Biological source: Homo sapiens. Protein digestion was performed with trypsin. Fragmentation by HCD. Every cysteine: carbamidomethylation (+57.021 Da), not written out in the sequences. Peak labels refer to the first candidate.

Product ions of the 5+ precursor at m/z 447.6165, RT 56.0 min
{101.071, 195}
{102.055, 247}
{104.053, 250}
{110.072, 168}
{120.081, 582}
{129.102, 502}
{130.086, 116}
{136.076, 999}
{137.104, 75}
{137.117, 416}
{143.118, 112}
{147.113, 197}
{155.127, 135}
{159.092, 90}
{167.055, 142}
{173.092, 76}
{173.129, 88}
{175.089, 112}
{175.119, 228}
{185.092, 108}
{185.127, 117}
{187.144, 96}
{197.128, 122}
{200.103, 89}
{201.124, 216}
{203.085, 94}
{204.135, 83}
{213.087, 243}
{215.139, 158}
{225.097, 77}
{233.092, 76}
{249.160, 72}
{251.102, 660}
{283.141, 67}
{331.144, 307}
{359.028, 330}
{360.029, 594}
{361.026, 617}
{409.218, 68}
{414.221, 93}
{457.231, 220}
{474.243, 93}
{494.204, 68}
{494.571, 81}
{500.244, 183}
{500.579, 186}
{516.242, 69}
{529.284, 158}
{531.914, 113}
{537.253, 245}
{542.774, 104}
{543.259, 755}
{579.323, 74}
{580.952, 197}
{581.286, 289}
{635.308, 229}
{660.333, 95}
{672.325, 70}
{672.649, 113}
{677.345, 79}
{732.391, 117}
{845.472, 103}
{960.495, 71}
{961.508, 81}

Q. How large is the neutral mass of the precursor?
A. Subtract 1.00728 from the m/z and multiply the result by 5: 2233.046 Da.

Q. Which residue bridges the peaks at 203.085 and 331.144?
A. The residue matching the gap of 128.059 is glutamine (Q), residue mass 128.059.

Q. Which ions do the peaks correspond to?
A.
136.076	immonium Y
543.259	y12³⁺
331.144	b3
581.286	y13³⁺ isotope
104.053	immonium M
102.055	immonium E
635.308	y14³⁺
175.119	y1
457.231	y10³⁺
580.952	y13³⁺
101.071	immonium Q
500.579	y11³⁺ isotope
500.244	y11³⁺
110.072	immonium H
175.089	a2
542.774	y8²⁺
660.333	y5
203.085	b2
414.221	y9³⁺
474.243	y7²⁺
494.204	b4

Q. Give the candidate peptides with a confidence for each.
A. MAQYLEEERHMREENLR, almost certain

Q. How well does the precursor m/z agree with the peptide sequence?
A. By calculation the m/z is 447.6146, which means an error of +4.2 ppm.

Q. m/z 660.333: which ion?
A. The annotation at m/z 660.333 is y5, which stands for the last 5 residues (EENLR), charge 1+.

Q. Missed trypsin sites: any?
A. The count is 2, after R9 and R12.